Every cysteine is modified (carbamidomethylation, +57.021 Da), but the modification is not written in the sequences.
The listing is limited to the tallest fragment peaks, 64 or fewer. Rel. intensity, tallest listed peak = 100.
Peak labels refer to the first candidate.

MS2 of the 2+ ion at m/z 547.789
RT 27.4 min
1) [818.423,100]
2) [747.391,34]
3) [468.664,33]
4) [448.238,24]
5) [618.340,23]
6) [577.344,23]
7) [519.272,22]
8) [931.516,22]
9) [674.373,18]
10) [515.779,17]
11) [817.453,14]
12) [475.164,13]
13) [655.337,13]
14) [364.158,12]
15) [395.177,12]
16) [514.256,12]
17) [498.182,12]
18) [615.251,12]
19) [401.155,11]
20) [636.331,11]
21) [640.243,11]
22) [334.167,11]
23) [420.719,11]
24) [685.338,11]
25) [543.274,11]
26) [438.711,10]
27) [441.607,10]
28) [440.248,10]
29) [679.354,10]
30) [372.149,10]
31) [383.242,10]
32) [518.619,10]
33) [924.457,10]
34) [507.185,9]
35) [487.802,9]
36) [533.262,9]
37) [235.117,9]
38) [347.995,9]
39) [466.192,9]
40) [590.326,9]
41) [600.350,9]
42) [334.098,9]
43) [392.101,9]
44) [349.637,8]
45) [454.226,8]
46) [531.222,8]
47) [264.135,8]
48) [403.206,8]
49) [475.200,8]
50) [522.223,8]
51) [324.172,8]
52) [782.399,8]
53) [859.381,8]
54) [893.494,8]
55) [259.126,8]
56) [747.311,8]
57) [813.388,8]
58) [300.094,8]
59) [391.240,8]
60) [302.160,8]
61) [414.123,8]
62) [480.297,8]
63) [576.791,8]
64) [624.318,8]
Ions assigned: y4 at 448.238 | y5 +A at 519.272 | y6 +V at 618.340 | y7 +E at 747.391 | y8 +A at 818.423 | y9 +L at 931.516 | y2-NH3 at 259.126
Proposed peptide: YLAEVATAEK [0.99]
Modified residues: none | Formula: C49H79N11O17 | Calculated mass: 1093.5655 Da | Intensity explained: 28% | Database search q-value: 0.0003

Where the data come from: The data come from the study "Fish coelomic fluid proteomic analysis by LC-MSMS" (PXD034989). Proteolysis: trypsin. Acquisition was done on timsTOF Pro.